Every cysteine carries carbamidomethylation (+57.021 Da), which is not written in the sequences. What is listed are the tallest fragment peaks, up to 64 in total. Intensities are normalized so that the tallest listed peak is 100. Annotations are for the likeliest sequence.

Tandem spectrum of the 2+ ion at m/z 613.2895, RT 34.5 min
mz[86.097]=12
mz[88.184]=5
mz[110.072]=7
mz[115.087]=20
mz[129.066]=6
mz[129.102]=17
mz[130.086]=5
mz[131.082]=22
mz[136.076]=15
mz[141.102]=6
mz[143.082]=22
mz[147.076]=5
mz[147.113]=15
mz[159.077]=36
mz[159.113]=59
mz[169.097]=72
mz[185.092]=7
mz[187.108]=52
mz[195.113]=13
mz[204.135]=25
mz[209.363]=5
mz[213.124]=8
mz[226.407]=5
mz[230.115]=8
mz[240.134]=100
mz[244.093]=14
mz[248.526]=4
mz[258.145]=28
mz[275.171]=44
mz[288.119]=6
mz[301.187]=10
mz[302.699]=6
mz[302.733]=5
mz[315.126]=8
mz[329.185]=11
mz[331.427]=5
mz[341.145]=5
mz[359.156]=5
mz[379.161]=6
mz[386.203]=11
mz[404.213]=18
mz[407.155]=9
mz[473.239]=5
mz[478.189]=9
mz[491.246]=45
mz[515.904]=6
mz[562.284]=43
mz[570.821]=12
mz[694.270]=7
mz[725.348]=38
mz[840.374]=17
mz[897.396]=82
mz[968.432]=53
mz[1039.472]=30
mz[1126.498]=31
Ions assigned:
147.11  y1
204.14  y2
275.17  y3
404.21  y4
491.25  y5
562.28  y6
725.35  y7
840.37  y8
897.40  y9
968.43  y10
1039.47  y11
1126.50  y12
187.11  b2
258.15  b3
329.19  b4
386.20  b5
129.10  y1-H2O
130.09  y1-NH3
473.24  y5-H2O
169.10  b2-H2O
240.13  b3-H2O
159.11  a2
301.19  a4
115.09  int AA-CO
129.07  int AG
131.08  int SA-CO
143.08  int AA
159.08  int SA
230.12  int SAA
244.09  int AGD
288.12  int ASE
359.16  int ASEA
407.16  int AGDY
136.08  Imm-Y
Proposed peptides:
- VSAAGDYASEAGK, 99%
Modified residues: none; Chemical formula: C51H80N14O21; Monoisotopic mass: 1224.5622 Da; Precursor error: +1.8 ppm; Bond coverage: 12 of 12; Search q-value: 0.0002; Protein: Plant Late Embryo Abundant (LEA) related (lea-1, H2FLL1); Location: 143-155; Neutral mass: 1224.564 Da; Residues the ladder does not order: none

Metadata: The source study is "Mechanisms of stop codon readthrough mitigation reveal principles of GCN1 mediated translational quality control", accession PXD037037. Species listed for the study: Caenorhabditis elegans and Homo sapiens. Protein digestion was performed with trypsin. Acquisition: HCD on Q Exactive HF.